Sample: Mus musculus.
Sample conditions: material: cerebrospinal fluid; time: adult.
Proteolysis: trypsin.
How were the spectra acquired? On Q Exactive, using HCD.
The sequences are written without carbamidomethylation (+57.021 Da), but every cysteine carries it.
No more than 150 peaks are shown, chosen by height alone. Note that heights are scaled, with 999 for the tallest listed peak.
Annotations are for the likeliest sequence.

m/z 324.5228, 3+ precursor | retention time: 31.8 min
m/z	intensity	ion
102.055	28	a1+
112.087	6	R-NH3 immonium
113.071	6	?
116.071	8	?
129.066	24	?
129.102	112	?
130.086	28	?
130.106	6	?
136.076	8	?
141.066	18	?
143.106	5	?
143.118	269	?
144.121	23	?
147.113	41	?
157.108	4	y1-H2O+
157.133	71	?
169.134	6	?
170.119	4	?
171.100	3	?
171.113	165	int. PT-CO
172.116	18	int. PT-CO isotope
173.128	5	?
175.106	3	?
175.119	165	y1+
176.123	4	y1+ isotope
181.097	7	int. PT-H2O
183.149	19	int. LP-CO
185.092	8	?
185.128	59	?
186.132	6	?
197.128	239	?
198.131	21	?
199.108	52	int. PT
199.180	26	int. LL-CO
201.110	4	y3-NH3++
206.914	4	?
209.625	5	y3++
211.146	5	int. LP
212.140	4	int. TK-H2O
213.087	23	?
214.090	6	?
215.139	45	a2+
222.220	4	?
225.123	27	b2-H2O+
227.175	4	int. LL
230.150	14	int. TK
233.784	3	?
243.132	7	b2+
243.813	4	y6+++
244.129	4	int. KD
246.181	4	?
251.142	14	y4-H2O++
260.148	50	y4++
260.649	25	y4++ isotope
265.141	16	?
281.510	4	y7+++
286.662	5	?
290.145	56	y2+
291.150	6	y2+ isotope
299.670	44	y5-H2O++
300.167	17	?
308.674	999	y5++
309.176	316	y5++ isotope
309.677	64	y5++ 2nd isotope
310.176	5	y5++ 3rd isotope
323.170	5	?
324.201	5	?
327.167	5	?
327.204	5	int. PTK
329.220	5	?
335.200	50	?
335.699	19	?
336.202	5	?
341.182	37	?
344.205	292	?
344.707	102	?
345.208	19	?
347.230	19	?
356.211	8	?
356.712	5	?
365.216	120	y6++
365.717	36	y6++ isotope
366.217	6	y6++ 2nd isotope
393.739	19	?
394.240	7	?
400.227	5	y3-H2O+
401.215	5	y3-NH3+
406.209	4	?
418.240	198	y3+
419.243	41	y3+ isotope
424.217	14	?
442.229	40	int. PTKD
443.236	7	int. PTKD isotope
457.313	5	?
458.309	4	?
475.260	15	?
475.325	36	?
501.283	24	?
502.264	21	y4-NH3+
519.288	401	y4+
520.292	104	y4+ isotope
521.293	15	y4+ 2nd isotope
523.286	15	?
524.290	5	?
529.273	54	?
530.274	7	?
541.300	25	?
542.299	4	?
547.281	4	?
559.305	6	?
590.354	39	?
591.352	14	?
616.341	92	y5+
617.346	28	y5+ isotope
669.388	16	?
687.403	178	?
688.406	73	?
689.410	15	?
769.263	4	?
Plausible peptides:
#1 ELLPTKDR 0.99
Mods: none
Precursor mass error: +1.9 ppm
Intensity explained: 60%
Backbone bonds with an ion: 7 of 7
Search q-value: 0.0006
Precursor neutral mass: 970.547 Da
Order not fixed by the main ion series: none